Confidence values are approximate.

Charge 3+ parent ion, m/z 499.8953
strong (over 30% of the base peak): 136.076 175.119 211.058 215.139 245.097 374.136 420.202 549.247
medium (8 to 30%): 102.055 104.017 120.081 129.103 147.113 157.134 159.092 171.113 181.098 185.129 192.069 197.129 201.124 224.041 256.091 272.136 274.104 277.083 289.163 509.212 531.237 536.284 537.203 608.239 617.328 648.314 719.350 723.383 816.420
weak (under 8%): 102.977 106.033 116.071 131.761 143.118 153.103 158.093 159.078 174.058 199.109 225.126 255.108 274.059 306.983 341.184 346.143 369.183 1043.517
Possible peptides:
* ELPM[+15.9949]EYAVEMNR, near certain, 99%
Molecular formula: C63H100N16O22S2
Matched intensity: 57%
Cleavages seen: 6 of 11
Measured neutral mass: 1496.664 Da
Residues the ladder does not order: E1-Y6
Matched peaks: 175.12 y_1, 289.16 y_2, 420.20 y_3, 549.25 y_4, 648.31 y_5, 719.35 y_6, 158.09 y_1-NH3, 272.14 y_2-NH3, 531.24 y_4-H2O, 225.13 b_2-H2O, 102.06 a_1, 215.14 a_2, 143.12 int(AV-CO), 171.11 int(AV), 245.10 int(PM[+15.9949]), 277.08 int(M[+15.9949]E), 374.14 int(PM[+15.9949]E), 537.20 int(PM[+15.9949]EY), 608.24 int(PM[+15.9949]EYA), 136.08 immonium Y

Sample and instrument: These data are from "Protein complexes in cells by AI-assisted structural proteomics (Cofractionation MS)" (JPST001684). The sample was taken from Bacillus subtilis subsp. subtilis str. 168. Recorded for this sample: strain: 168. The digest was prepared with trypsin. The mass spectrometer used for acquisition was Q Exactive.